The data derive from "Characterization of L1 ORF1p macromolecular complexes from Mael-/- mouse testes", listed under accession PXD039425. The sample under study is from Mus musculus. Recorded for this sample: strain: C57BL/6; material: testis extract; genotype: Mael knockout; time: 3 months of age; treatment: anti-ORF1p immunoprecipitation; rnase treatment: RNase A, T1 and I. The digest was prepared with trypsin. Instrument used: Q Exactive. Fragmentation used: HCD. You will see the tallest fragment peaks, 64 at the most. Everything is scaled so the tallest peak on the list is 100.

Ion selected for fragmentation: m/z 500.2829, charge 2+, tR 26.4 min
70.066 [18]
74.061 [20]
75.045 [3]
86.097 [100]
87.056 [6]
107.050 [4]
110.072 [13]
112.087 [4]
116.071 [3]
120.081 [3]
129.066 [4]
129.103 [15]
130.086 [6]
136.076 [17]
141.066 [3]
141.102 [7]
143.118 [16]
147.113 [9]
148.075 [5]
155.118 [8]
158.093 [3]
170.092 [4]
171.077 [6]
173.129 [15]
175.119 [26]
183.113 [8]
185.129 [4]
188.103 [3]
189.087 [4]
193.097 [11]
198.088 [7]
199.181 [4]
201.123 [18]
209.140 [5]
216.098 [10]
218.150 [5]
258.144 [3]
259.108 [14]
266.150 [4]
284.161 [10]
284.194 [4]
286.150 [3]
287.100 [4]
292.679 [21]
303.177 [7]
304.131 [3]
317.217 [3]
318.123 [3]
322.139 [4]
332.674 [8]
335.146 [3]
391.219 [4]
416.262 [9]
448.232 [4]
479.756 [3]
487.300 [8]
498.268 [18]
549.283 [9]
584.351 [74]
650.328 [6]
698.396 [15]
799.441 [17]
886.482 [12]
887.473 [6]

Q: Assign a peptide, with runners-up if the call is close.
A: LSTNPALQR
Est. probability: 0.99
Other candidates: none

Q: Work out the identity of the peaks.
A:
70.066 imm(P)
74.061 imm(T)
86.097 imm(L/I)
87.056 imm(N)
112.087 imm(R-NH3)
158.093 y1-NH3
171.077 int. ST-H2O
173.129 a2
175.119 y1
183.113 b2-H2O
185.129 int. AL
188.103 int. TN-CO
189.087 int. ST
198.088 int. TN-H2O
201.123 b2
216.098 int. TN
284.161 b3-H2O
286.150 y2-NH3
292.679 y5++
303.177 y2
391.219 y7-H2O++
416.262 y3
487.300 y4
584.351 y5
698.396 y6
799.441 y7
886.482 y8

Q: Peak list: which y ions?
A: y1, y2, y3, y4, y5, y6, y7 and y8.

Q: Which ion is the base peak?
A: mz=86.097; ion=imm(L/I); description=the immonium ion of leucine or isoleucine